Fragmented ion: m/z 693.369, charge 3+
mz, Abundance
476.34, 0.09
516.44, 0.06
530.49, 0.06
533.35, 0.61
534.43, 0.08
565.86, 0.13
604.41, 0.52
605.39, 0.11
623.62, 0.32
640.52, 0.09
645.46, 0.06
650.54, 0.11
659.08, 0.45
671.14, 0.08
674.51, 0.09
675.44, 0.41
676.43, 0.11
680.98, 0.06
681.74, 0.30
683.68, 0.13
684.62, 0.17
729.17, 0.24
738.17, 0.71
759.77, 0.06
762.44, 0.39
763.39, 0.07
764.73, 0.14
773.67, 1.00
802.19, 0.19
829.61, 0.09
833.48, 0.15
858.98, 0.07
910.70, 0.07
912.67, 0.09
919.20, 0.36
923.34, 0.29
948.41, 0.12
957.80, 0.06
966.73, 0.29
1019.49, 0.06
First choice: IKIDKNSIFADASAAGNQSK (high, 99%)
Modifications: none; Molecular formula: C89H148N26O31; Intensity explained: 83%; Bond coverage: 14 of 19; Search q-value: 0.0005; Protein: Sec translocon accessory complex subunit YajC (yajC, A0A0P0FGI8); Position in protein: 86-105
Matched peaks: 476.34 (y4); 533.35 (y5); 604.41 (y6); 675.44 (y7); 762.44 (y8); 833.48 (y9); 948.41 (y10); 1019.49 (y11); 640.52 (y13++); 919.20 (y18++); 912.67 (b8); 530.49 (b9++); 565.86 (b10++); 623.62 (b11++); 659.08 (b12++); 738.17 (b14++); 773.67 (b15++); 802.19 (b16++); 858.98 (b17++); 923.34 (b18++); 966.73 (b19++); 729.17 (b14-H2O++); 957.80 (b19-H2O++); 534.43 (y5 isotope); 605.39 (y6 isotope); 676.43 (y7 isotope); 763.39 (y8 isotope)

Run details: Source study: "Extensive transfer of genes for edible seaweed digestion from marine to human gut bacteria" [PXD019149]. This one is from Bacteroides thetaiotaomicron. Sample details: strain: 3731. Digest: trypsin. Acquisition: CID on LTQ Orbitrap Classic. Low-resolution MS/MS; allow 0.5 m/z on fragment masses.